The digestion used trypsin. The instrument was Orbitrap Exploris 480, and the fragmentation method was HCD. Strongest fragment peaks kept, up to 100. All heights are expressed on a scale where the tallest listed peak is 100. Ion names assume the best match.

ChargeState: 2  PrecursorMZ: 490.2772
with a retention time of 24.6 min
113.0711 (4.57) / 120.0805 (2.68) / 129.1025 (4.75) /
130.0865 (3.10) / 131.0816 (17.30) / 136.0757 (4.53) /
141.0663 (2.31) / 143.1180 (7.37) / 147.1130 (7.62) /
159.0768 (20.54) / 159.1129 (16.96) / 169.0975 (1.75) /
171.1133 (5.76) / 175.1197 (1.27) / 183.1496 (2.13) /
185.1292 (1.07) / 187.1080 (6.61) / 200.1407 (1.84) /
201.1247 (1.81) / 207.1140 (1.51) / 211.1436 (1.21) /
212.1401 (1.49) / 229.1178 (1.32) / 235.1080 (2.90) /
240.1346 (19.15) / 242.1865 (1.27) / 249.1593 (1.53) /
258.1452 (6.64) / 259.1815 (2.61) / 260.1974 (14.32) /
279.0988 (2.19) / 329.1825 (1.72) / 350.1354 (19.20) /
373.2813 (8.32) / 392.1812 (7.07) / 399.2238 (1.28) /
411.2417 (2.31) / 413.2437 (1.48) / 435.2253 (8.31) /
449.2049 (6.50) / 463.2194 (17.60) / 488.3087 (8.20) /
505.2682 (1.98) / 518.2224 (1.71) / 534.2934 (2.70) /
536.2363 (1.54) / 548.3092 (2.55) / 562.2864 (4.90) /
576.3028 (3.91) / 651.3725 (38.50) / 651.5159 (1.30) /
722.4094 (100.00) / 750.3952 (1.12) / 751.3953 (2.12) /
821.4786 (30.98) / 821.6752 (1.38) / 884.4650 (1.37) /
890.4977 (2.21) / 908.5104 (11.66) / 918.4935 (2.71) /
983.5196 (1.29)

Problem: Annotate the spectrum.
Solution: y1+ = 147.11, y2+ = 260.20, y3+ = 373.28, y4+ = 488.31, y5+ = 651.37, y6+ = 722.41, y7+ = 821.48, y7++ = 411.24, y8+ = 908.51, b2+ = 159.08, b3+ = 258.15, b4+ = 329.18, y1-H2O+ = 129.10, y1-NH3+ = 130.09, y2-H2O+ = 242.19, y8-H2O+ = 890.50, b2-H2O+ = 141.07, b3-H2O+ = 240.13, a2+ = 131.08, internal-VA-CO = 143.12, internal-SV-CO = 159.11, internal-SV-H2O = 169.10, internal-VA = 171.11, internal-SV = 187.11, internal-DI-CO = 201.12, internal-AY-CO = 207.11, internal-DI = 229.12, internal-AY = 235.11, internal-YD = 279.10, internal-AYD = 350.14, internal-YDI = 392.18, internal-VAYD = 449.20, internal-AYDI = 463.22, internal-YDII = 505.27, immonium Y = 136.08

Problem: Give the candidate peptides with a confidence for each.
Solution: ASVAYDIIK (very high)

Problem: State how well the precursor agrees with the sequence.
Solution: The expected m/z is 490.2766, making the error +1.3 ppm.